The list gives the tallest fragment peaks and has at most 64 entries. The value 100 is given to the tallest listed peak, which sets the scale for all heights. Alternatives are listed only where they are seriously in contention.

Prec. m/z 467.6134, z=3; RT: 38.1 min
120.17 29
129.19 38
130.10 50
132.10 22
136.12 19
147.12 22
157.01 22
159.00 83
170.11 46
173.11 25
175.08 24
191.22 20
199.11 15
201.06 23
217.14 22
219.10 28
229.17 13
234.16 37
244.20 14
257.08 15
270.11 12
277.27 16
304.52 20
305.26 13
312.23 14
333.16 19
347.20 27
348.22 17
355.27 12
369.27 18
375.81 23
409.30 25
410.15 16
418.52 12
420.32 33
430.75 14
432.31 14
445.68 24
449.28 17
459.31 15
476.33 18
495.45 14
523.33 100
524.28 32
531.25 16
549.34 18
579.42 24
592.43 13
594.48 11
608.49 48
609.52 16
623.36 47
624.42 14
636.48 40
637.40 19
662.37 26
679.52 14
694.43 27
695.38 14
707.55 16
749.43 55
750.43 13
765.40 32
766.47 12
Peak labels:
* 147.12 = y1 +K
* 234.16 = y2 +S
* 347.20 = y3 +L
* 476.33 = y4 +E
* 623.36 = y5 +F
* 694.43 = y6 +A
* 765.40 = y7 +A
* 270.11 = b2 +IR
* 369.27 = b3 +V
* 523.33 = b5 +PG
* 636.48 = b6 +I
* 707.55 = b7 +A
* 129.19 = y1-H2O
* 130.10 = y1-NH3
* 217.14 = y2-NH3
* 449.28 = b4-NH3
* 120.17 = imm F
* 524.28 = b5 iso1
* 624.42 = y5 iso1
* 637.40 = b6 iso1
* 695.38 = y6 iso1
* 766.47 = y7 iso1
Putative IDs:
  IRVPGIAAFELSK | 0.99
Elemental formula: C65H109N17O17
Monoisotopic mass: 1399.8187 Da
Mass error: -0.3 ppm
Backbone bonds with an ion: 10 of 12
Neutral mass: 1399.818 Da

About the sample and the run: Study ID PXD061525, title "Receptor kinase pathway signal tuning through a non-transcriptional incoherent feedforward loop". The analysed material came from Arabidopsis thaliana. Conditions of this sample: treatment: mock; material: seedlings; time: 2 h treatment; extract: anti-GFP immunoprecipitate, MAKR5 gel band 60-100 kDa. The protease used was trypsin. What were the spectra measured on? Orbitrap Fusion. Fragment tolerance: 0.5 m/z.